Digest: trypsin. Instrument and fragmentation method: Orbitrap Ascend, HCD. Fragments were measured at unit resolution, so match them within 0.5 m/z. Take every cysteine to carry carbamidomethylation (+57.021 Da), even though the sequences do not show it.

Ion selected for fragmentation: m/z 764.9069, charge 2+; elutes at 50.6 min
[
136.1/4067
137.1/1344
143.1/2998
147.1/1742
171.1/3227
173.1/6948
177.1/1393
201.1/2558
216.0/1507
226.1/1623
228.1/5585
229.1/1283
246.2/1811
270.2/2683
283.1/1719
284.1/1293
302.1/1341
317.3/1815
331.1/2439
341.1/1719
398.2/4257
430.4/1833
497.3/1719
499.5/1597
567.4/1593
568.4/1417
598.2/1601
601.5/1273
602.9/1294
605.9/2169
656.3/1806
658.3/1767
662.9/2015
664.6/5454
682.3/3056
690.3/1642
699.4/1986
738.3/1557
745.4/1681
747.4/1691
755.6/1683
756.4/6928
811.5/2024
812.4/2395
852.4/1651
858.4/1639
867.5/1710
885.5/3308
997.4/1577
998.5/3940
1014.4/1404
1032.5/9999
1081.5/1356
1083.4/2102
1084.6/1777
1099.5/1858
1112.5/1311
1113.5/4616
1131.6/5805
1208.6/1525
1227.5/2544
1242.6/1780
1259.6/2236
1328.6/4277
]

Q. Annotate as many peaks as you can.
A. 1032.5 = y10, 1131.6 = y11, 398.2 = b4, 885.5 = y9, 171.1 = b2, 682.3 = y7-NH3, 143.1 = a2, 270.2 = b3, 812.4 = b8-H2O, 1259.6 = y12, 699.4 = y7, 1242.6 = y12-NH3, 341.1 = y3, 497.3 = b5, 867.5 = y9-H2O, 745.4 = a7, 226.1 = y2, 598.2 = y6

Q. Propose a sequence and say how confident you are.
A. AVVQVFEGTSGIDAK(+8.01)
Match confidence: secure

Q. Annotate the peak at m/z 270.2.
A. The peak at m/z 270.2 is b3: the first 3 residues (AVV), charge 1+.